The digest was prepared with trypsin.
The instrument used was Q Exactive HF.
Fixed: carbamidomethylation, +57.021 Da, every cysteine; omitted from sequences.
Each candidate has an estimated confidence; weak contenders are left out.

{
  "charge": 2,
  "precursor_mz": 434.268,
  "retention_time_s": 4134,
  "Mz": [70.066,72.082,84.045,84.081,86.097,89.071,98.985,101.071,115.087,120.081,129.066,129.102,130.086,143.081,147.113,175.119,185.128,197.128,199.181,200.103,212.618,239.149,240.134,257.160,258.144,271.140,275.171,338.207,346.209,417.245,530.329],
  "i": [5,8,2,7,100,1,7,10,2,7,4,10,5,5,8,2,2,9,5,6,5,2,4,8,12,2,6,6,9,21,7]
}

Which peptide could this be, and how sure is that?
(pyro)-QILLAAQK (prob. 99%)

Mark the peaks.
147.113 [y_1] | 275.171 [y_2] | 346.209 [y_3] | 417.245 [y_4] | 530.329 [y_5] | 338.207 [b_3] | 129.102 [y_1-H2O] | 130.086 [y_1-NH3] | 257.160 [y_2-H2O] | 258.144 [y_2-NH3] | 84.045 [a_1] | 197.128 [a_2] | 115.087 [internal AA-CO] | 143.081 [internal AA] | 185.128 [internal LA] | 200.103 [internal AQ] | 271.140 [internal AAQ] | 84.081 [K-NH3 immonium] | 86.097 [L/I immonium] | 101.071 [Q immonium]

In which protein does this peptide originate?
Lon protease (lon, A0A1I7NGD9, Hyphomicrobium facile), residues 55 to 62; it is shared, with other genes numbering 1.